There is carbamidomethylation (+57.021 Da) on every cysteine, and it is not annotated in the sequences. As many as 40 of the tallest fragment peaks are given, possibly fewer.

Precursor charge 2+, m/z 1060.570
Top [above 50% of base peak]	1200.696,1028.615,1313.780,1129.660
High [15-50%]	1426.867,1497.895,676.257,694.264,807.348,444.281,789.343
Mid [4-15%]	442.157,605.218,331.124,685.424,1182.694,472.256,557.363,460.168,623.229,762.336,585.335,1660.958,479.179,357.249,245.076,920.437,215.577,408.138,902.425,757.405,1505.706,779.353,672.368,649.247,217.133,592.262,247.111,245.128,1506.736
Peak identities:
* 217.133 = int(PF-CO)
* 245.076 = int(DE)
* 245.128 = int(PF)
* 331.124 = b4
* 357.249 = y3
* 408.138 = int(DEY)
* 442.157 = b5-H2O
* 444.281 = y4
* 460.168 = b5
* 472.256 = int(PFVQ)
* 479.179 = int(ADEY)
* 557.363 = y5
* 585.335 = int(PFVQI)
* 605.218 = b6-H2O
* 623.229 = b6
* 672.368 = int(PFVQIS)
* 676.257 = b7-H2O
* 685.424 = y6
* 694.264 = b7
* 779.353 = a8
* 789.343 = b8-H2O
* 807.348 = b8
* 902.425 = b9-H2O
* 920.437 = b9
* 1028.615 = y9
* 1129.660 = y10
* 1182.694 = y11-H2O
* 1200.696 = y11
* 1313.780 = y12
* 1426.867 = y13
* 1497.895 = y14
* 1660.958 = y15
Top candidate: SGADEYALLATPFVQISPIK - 99%
Theoretical neutral mass: 2119.1201 Da | Intensity explained: 93% | Backbone bonds with an ion: 12 of 19 | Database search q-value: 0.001 | Protein match: TonB-dependent receptor (PBR_0283, D8DV04) | Location: 418-437 | Neutral mass: 2119.125 Da | Residues the ladder does not order: S1-D4, P12-V14, P18-K20

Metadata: The sample derives from Segatella baroniae B14. Sample conditions: strain: B14; material: cells; medium: M2-B. The digesting enzyme was trypsin. Instrument and fragmentation method: Q Exactive HF, HCD.